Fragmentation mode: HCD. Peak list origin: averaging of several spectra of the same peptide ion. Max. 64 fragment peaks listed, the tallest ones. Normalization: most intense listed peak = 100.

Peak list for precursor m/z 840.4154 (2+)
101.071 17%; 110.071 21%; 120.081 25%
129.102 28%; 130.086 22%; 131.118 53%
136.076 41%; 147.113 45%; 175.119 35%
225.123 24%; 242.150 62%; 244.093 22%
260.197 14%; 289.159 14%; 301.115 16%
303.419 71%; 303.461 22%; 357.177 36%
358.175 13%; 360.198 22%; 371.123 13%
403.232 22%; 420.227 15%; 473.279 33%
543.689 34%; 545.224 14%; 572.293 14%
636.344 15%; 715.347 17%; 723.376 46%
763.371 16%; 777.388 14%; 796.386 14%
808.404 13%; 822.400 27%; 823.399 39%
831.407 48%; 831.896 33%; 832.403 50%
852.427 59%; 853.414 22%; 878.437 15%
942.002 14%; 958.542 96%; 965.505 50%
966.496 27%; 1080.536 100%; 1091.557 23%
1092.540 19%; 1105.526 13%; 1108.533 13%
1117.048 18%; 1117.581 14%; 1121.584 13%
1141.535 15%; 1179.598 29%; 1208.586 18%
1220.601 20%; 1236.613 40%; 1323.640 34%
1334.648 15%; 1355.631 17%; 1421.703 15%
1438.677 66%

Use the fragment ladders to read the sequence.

Precursor: m/z 840.4154; charge: 2+; neutral mass: 1678.816 Da.

y-ion series, C-terminus onward, starting at 19.018 (water plus a proton):
y1 175.119: +156.101 = R
y2 289.159: +114.040 = N
y3 360.198: +71.039 = A
y4 473.279: +113.081 = L/I
y5 636.344: +163.065 = Y
y6 723.376: +87.032 = S
y7 852.427: +129.051 = E
y8 965.505: +113.078 = L/I
y9 1080.536: +115.031 = D
y10 1179.598: +99.062 = V
y11 1236.613: +57.015 = G
y12 1323.640: +87.027 = S
y13 1438.677: +115.037 = D
MH+ minus the last y ion: 241.15 = a gap that may be L/I + Q (this step gives no order)

b ladder, starting at 1.007 for a proton, read from the N-terminus:
b2 242.150: +241.143 = a gap that may be L/I + Q (this step gives no order)
b3 357.177: +115.027 = D

Partial sequence: {241.143}DSGVDLESYLANR. Each L may be isoleucine.

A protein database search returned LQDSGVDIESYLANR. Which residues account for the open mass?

- LQ: calculated 241.143, observed 241.143
Its calculated mass is 1678.816 Da, and the precursor gives 1678.816.

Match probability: 99%
Peak identities:
immonium Q 101.071
immonium Y 136.076
y1 175.119
b2-17 225.123
b2 242.150
int(QD) 244.093
y2 289.159
b3 357.177
b3 iso1 358.175
y3 360.198
y4 473.279
y5 636.344
y6 723.376
prec-18^2 831.407
prec-17^2 831.896
prec-17^2 iso1 832.403
y7 852.427
y8 965.505
y8 iso1 966.496
y9 1080.536
y10 1179.598
y11 1236.613
y12 1323.640
y13 1438.677